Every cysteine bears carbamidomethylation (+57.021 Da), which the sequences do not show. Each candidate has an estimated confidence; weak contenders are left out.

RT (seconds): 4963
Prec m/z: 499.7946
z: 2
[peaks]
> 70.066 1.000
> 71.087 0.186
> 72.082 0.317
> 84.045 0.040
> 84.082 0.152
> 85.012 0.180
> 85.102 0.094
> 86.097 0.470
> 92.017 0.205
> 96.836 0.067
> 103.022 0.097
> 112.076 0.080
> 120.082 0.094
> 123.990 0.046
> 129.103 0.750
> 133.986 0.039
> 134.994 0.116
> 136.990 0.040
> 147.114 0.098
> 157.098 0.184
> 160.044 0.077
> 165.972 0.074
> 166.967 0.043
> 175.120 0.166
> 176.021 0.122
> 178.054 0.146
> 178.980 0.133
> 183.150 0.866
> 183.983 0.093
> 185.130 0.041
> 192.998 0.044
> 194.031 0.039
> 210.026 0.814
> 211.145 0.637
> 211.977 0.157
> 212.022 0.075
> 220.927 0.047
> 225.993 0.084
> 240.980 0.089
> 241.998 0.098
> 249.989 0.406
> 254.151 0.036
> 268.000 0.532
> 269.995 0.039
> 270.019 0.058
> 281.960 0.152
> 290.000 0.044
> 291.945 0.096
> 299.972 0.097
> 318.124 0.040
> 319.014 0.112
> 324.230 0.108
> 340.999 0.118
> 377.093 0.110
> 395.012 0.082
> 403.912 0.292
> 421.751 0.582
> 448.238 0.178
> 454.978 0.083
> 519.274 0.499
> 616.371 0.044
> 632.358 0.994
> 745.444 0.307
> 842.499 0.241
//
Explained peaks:
- y(1) +R, 175.120
- y(3) +IC, 448.238
- y(4) +A, 519.274
- y(5) +L, 632.358
- y(6) +L, 745.444
- y(7) +P, 842.499
- y(7)++, 421.751
- b(2) +GV, 157.098
- b(3) +P, 254.151
- y(2)-NH3, 318.124
- a(2), 129.103
- int PL-CO, 183.150
- int LA, 185.130
- int PL, 211.145
- int PLL, 324.230
- imm P, 70.066
- imm V, 72.082
- imm L/I, 86.097
Top candidate: GVPLLAICR
Confidence: 99%
Also possible: none
Molecular formula: C44H79N13O11S | Theoretical neutral mass: 997.5743 Da | Error: +0.4 ppm | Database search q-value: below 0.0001 | Stretches of unproven order: G1-V2, I7-C8

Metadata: Peptides were generated by digestion with trypsin. The instrument in this experiment was Q Exactive.